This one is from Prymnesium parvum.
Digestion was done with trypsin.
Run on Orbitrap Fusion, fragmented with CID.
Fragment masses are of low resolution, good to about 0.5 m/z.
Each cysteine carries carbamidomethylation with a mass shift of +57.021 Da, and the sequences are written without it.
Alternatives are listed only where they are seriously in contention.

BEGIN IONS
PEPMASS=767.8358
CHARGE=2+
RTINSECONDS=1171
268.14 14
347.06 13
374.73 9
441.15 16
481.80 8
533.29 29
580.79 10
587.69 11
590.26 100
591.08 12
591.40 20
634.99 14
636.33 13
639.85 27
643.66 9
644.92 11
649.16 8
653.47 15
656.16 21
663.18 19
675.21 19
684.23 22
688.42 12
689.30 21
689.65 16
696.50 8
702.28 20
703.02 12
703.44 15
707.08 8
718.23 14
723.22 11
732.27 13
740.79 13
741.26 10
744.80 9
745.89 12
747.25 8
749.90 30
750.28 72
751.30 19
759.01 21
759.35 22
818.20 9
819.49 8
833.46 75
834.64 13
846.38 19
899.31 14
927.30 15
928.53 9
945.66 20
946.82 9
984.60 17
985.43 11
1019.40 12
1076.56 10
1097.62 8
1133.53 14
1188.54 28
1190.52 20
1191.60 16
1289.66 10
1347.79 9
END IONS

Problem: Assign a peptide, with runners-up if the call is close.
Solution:
1) GEASGGGGEGSVGGETAR (confidence 99%)

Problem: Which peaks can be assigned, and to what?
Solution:
b6-H2O 441.15
y10++ 481.80
y5 533.29
y6 590.26
y6 13C 591.08
b9-H2O 684.23
y7 689.30
b9 702.28
b10-H2O 741.26
prec-H2O++ 759.01
y9 833.46
y9 13C 834.64
b11 846.38
y11 1019.40
y12 1076.56
y13 1133.53
b15 1188.54
y14 1190.52
y14 13C 1191.60
b16 1289.66

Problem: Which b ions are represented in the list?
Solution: b9, b11, b15 and b16.

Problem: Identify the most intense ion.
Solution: The m/z 590.26 peak is y6, meaning the last 6 residues (GGETAR), charge 1+.

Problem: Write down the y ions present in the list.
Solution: y5, y6, y7, y9, y10, y11, y12, y13 and y14.